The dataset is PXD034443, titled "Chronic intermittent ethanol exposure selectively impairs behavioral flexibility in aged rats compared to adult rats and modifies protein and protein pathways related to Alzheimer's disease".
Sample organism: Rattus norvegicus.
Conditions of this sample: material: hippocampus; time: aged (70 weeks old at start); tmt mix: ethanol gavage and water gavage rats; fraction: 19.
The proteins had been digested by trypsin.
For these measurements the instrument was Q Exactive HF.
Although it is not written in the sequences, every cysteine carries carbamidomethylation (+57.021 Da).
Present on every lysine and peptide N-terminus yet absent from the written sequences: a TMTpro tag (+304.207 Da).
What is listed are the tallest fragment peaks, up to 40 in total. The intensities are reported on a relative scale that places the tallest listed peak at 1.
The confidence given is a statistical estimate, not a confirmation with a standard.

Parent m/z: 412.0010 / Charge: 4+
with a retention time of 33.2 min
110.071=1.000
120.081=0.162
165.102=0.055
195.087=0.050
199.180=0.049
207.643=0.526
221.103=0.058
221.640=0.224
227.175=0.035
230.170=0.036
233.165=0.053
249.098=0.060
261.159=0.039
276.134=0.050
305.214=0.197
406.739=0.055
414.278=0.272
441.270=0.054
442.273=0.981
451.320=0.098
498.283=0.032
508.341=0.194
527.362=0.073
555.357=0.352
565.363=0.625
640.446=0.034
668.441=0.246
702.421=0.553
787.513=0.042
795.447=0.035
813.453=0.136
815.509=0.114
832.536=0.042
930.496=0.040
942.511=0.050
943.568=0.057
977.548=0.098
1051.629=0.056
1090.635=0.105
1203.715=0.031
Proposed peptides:
#1 HILFQHGGK - 99%
PTMs: only the fixed ones; Elemental formula: C64[13C]14H123N17[15N]4O17; Error: -0.5 ppm; Intensity explained: 84%; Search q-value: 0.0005; Organism: Rattus norvegicus; Neutral mass: 1643.975 Da
Ion assignments:
110.071,immonium H
442.273,b1
565.363,y3
702.421,y4
555.357,b2
414.278,a1
668.441,b3
221.640,b1++
305.214,cleaved tag
508.341,y2
120.081,immonium F
813.453,y5-NH3
815.509,b4
1090.635,y7
977.548,y6
451.320,y1
527.362,a2
943.568,b5
233.165,LF-CO internal
195.087,HG internal
276.134,FQ internal
199.180,IL-CO internal
787.513,a4
261.159,LF internal
227.175,IL internal
640.446,a3
1203.715,y8